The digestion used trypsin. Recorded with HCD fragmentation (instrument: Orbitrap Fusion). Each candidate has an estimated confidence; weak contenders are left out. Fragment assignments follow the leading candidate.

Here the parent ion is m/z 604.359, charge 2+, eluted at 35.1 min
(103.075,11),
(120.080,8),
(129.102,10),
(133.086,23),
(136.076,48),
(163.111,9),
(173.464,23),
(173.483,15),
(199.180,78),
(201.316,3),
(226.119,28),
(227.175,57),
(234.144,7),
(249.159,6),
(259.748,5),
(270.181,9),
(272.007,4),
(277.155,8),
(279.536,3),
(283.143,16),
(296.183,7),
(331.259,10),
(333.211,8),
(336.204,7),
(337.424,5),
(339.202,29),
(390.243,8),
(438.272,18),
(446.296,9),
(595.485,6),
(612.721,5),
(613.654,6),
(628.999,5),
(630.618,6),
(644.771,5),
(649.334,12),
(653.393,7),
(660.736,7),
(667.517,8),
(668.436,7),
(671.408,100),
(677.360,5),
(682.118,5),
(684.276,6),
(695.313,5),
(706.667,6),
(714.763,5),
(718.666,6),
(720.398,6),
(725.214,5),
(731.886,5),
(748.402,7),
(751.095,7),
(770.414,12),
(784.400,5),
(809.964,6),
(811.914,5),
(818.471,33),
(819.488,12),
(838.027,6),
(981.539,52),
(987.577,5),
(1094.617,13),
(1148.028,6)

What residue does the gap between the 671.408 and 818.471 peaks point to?
The gap equals 147.063 and corresponds to phenylalanine (F), which has a residue mass of 147.068.

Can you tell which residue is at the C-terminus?
That is lysine (K).

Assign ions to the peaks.
234.144 = y2, 333.211 = y3, 446.296 = y4, 671.408 = y6, 336.204 = y6++, 818.471 = y7, 981.539 = y8, 1094.617 = y9, 227.175 = b2, 390.243 = b3, 129.102 = y1-H2O, 653.393 = y6-H2O, 199.180 = a2, 226.119 = internal-PQ, 249.159 = internal-LY-CO, 277.155 = internal-LY, 339.202 = internal-PQI, 438.272 = internal-PQIV, 120.080 = imm. F, 136.076 = imm. Y

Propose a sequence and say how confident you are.
ILYFPQIVSK
Confidence: 99%

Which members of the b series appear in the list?
b2 and b3.

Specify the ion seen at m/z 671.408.
The ion y6 gives the peak at m/z 671.408; it corresponds to the last 6 residues (PQIVSK), charge 1+.

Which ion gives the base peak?
Peak m/z 671.408 -> y6: the last 6 residues (PQIVSK), charge 1+.

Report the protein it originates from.
Isochorismatase domain-containing protein 2B (Isoc2b, Q9DCC7), residues 31 to 40.